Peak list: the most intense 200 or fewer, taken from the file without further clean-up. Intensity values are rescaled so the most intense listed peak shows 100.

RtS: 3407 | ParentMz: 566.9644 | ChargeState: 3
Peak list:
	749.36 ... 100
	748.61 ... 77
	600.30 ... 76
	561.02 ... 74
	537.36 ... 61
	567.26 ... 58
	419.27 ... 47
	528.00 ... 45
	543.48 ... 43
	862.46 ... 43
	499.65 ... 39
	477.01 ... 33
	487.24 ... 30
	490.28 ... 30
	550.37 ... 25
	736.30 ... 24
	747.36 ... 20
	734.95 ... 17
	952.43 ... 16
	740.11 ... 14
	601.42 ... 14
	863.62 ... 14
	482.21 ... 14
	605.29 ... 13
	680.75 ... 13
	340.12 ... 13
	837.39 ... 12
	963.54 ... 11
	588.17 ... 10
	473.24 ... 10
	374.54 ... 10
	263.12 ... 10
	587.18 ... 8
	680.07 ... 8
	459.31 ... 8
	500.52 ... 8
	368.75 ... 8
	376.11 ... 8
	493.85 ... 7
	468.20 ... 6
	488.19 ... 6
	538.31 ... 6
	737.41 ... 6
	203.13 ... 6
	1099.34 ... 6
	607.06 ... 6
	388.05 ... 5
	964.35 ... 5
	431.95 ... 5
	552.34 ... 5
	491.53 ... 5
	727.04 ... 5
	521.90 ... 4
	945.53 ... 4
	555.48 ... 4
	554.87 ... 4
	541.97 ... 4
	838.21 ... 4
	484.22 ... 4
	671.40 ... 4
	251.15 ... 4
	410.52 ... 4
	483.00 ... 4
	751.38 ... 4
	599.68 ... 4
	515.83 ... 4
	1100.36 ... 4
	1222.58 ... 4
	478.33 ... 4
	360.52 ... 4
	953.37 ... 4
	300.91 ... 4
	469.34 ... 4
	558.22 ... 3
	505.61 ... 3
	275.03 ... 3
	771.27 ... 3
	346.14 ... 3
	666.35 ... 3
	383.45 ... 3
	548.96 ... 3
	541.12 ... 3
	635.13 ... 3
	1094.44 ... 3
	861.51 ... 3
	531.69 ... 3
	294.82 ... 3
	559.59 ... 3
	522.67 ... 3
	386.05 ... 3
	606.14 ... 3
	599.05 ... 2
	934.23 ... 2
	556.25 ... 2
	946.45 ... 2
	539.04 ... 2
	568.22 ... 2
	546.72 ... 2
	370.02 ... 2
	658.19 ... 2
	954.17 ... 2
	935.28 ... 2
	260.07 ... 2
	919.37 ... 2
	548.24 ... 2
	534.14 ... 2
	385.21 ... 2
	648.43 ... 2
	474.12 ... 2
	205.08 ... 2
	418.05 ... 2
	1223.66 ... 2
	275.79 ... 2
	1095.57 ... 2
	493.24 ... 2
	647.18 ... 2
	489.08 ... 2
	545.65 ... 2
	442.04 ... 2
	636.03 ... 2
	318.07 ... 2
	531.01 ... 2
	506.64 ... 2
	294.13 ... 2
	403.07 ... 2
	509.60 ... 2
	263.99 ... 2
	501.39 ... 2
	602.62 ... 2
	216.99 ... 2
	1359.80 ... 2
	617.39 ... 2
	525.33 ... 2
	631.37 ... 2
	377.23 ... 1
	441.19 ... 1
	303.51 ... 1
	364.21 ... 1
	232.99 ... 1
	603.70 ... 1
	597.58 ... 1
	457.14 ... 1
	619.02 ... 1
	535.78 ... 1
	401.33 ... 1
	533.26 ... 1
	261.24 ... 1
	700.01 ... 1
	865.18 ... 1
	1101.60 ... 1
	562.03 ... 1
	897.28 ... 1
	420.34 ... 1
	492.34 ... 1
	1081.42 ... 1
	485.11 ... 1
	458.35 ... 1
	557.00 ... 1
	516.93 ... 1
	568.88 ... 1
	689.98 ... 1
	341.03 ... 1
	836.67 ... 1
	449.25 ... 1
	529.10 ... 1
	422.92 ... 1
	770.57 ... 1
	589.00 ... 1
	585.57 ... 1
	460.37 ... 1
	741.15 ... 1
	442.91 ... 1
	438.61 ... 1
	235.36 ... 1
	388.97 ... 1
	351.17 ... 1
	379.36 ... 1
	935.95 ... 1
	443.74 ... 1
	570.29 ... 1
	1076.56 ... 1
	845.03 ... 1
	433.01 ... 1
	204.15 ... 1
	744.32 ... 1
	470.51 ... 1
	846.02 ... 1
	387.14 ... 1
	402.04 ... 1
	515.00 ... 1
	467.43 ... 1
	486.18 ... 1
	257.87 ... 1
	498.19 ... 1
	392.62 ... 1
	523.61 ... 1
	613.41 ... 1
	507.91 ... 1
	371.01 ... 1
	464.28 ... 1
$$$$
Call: [TMT6plex]-ASVLFDTMQHHLA (99%)
Modifications: a TMT 6/10/11-plex tag on the N-terminus | Theoretical neutral mass: 1697.8762 Da | Mass error: -2.8 ppm | Backbone bonds with an ion: 10 of 12 | Source protein: Microtubule-associated protein 1B (MAP1B, P46821) | Specificity: one end was not made by the enzyme | Order taken from the database: A1-V3
Ion assignments:
| m/z | ion |
|---|---|
| 749.36 | b11(2+) |
| 600.30 | b4 |
| 561.02 | precursor-18(3+) |
| 537.36 | b12(3+) |
| 419.27 | y7(2+) |
| 862.46 | b6 |
| 499.65 | b11(3+) |
| 477.01 | y8(2+) or y4 |
| 487.24 | b3 |
| 550.37 | y9(2+) |
| 736.30 | y6 |
| 747.36 | b5 |
| 952.43 | y8 |
| 740.11 | b11-18(2+) |
| 601.42 | b4 iso1 |
| 863.62 | b6 iso1 |
| 482.21 | b7(2+) |
| 605.29 | y5 |
| 680.75 | b10(2+) |
| 340.12 | y3 |
| 837.39 | y7 |
| 963.54 | b7 |
| 588.17 | y5-17 |
| 473.24 | b7-18(2+) |
| 587.18 | y5-18 |
| 459.31 | a3 |
| 368.75 | y6(2+) |
| 488.19 | b3 iso1 |
| 737.41 | y6 iso1 |
| 203.13 | y2 |
| 964.35 | b7 iso1 |
| 838.21 | y7 iso1 |
| 1222.58 | b9 |
| 953.37 | y8 iso1 |
| 1094.44 | b8 |
| 606.14 | y5 iso1 |
| 1223.66 | b9 iso1 |
| 1095.57 | b8 iso1 |
| 589.00 | y5-17 iso1 |

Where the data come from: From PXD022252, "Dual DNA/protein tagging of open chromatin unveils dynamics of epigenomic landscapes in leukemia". The sample was prepared from Homo sapiens. Sample conditions: material: nuclear lysate; extract: streptavidin enrichment of biotin-tagged chromatin proteins. The peptides come from proteins digested with trypsin. The fragmentation method was CID, and the measurements were made on LTQ Orbitrap. Fragments were measured at unit resolution, so match them within 0.5 m/z.